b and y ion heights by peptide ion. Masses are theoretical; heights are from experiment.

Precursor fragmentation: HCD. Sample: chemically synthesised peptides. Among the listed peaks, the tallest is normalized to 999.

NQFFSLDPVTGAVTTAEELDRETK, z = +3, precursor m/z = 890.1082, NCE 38
• [147.11, 127] "y1"
• [243.11, 999] "b2"
• [248.16, 71] "y2"
• [390.18, 506] "b3"
• [510.25, 26] "y8^2"
• [533.30, 284] "y4"
• [596.30, 32] "y10^2"
• [646.82, 30] "y11^2"
• [648.33, 67] "y5"
• [696.35, 35] "y12^2"
• [761.42, 71] "y6"
• [810.91, 83] "y15^2"
• [890.46, 135] "y7"
• [908.97, 157] "y17^2"
• [966.48, 37] "y18^2"
• [1019.50, 68] "y8"
• [1090.54, 121] "y9"
• [1191.59, 157] "y10"
• [1292.63, 381] "y11"
• [1391.70, 227] "y12"
• [1462.74, 84] "y13"
• [1519.76, 225] "y14"
• [1620.81, 255] "y15"
• [1719.88, 27] "y16"
• [1816.93, 80] "y17"

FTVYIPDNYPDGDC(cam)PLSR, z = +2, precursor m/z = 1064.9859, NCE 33
• [175.12, 45] "y1"
• [249.12, 134] "b2"
• [262.15, 35] "y2"
• [348.19, 226] "b3"
• [375.24, 4] "y3"
• [472.29, 90] "y4"
• [508.73, 21] "y9^2"
• [511.26, 238] "b4"
• [590.26, 12] "y10^2"
• [624.34, 31] "b5"
• [632.32, 432] "y5"
• [747.35, 12] "y6"
• [753.32, 111] "y13^2"
• [804.37, 369] "y7"
• [809.86, 35] "y14^2"
• [919.39, 23] "y8"
• [1016.45, 401] "y9"
• [1179.51, 59] "y10"
• [1293.55, 150] "y11"
• [1408.58, 33] "y12"
• [1505.63, 999] "y13"
• [1618.72, 58] "y14"
• [1781.78, 23] "y15"

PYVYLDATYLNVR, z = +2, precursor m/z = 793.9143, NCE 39
• [175.12, 136] "y1"
• [261.12, 999] "b2"
• [274.19, 39] "y2"
• [360.19, 289] "b3"
• [388.23, 37] "y3"
• [501.31, 40] "y4"
• [523.26, 44] "b4"
• [614.32, 3] "y10^2"
• [636.34, 5] "b5"
• [664.38, 59] "y5"
• [751.37, 5] "b6"
• [765.43, 73] "y6"
• [822.40, 4] "b7"
• [836.46, 341] "y7"
• [951.49, 226] "y8"
• [1064.57, 175] "y9"
• [1227.64, 256] "y10"
• [1326.71, 140] "y11"
• [1489.77, 41] "y12"

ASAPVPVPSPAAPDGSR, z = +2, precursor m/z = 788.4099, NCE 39
• [159.08, 15] "b2"
• [175.12, 81] "y1"
• [230.11, 26] "b3"
• [319.17, 673] "y3"
• [327.17, 147] "b4"
• [385.69, 305] "y8^2"
• [426.23, 42] "b5"
• [429.21, 28] "y9^2"
• [434.20, 19] "y4"
• [477.74, 77] "y10^2"
• [523.29, 24] "b6"
• [531.25, 246] "y5"
• [602.29, 132] "y6"
• [673.33, 79] "y7"
• [770.38, 317] "y8"
• [857.41, 111] "y9"
• [954.46, 999] "y10"
• [1053.53, 46] "y11"
• [1150.59, 835] "y12"
• [1249.65, 38] "y13"
• [1346.71, 41] "y14"

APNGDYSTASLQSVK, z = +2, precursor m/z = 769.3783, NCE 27
• [169.10, 126] "b2"
• [333.21, 204] "y3"
• [455.19, 225] "b5"
• [661.39, 198] "y6"
• [732.43, 359] "y7"
• [733.86, 999] "y14^2"
• [833.47, 169] "y8"
• [920.50, 432] "y9"
• [1083.57, 424] "y10"
• [1198.59, 202] "y11"
• [1255.62, 418] "y12"
• [1369.66, 435] "y13"

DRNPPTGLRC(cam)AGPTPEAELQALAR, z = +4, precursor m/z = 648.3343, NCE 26
• [175.12, 15] "y1"
• [246.16, 16] "y2"
• [279.67, 5] "y5^2"
• [336.21, 7] "y6^2"
• [359.24, 15] "y3"
• [430.28, 36] "y4"
• [498.58, 8] "b14^3"
• [549.30, 65] "y10^2"
• [558.34, 62] "y5"
• [573.95, 11] "b16^3"
• [597.62, 7] "b17^3"
• [619.81, 11] "b11^2"
• [640.64, 9] "b18^3"
• [648.35, 999] "y12^2"
• [671.42, 36] "y6"
• [738.35, 25] "b7"
• [744.70, 12] "b21^3"
• [747.37, 182] "b14^2"
• [782.39, 8] "b22^3"
• [800.46, 30] "y7"
• [860.42, 47] "b16^2"
• [871.50, 25] "y8"
• [895.93, 29] "b17^2"
• [960.46, 67] "b18^2"
• [1017.00, 10] "b19^2"
• [1097.59, 12] "y10"

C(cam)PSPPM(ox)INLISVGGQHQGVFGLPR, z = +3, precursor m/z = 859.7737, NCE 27
• [175.12, 37] "y1"
• [258.09, 255] "b2"
• [272.17, 155] "y2"
• [345.12, 737] "b3"
• [442.18, 32] "b4"
• [442.28, 47] "y4"
• [505.78, 50] "y9^2"
• [569.81, 30] "y10^2"
• [589.35, 49] "y5"
• [626.83, 143] "y12^2"
• [676.37, 91] "y13^2"
• [719.88, 233] "y14^2"
• [776.42, 152] "y15^2"
• [852.91, 47] "b16^2"
• [873.49, 143] "y8"
• [889.99, 150] "y17^2"
• [946.53, 59] "y18^2"
• [1010.55, 57] "y9"
• [1020.05, 42] "y19^2"
• [1068.57, 491] "y20^2"
• [1117.10, 999] "y21^2"
• [1139.56, 103] "b10"
• [1160.62, 239] "y22^2"
• [1252.65, 127] "y12"
• [1438.76, 47] "y14"

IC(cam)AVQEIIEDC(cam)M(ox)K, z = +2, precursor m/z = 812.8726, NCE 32
• [147.11, 33] "y1"
• [274.12, 718] "b2"
• [294.15, 99] "y2"
• [345.16, 999] "b3"
• [444.23, 149] "b4"
• [454.18, 225] "y3"
• [569.21, 244] "y4"
• [572.29, 33] "b5"
• [591.26, 5] "y9^2"
• [640.80, 5] "y10^2"
• [698.25, 303] "y5"
• [701.33, 117] "b6"
• [756.33, 8] "y12^2"
• [811.33, 340] "y6"
• [814.41, 41] "b7"
• [924.42, 193] "y7"
• [927.50, 7] "b8"
• [1053.46, 196] "y8"
• [1181.52, 201] "y9"
• [1280.59, 106] "y10"
• [1351.62, 138] "y11"
• [1511.65, 14] "y12"

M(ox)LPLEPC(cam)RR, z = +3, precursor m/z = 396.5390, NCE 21
• [175.12, 6] "y1"
• [261.13, 67] "b2"
• [294.66, 41] "y4^2"
• [359.18, 8] "y5^2"
• [415.72, 28] "y6^2"
• [464.25, 999] "y7^2"
• [520.79, 36] "y8^2"
• [588.30, 3] "y4"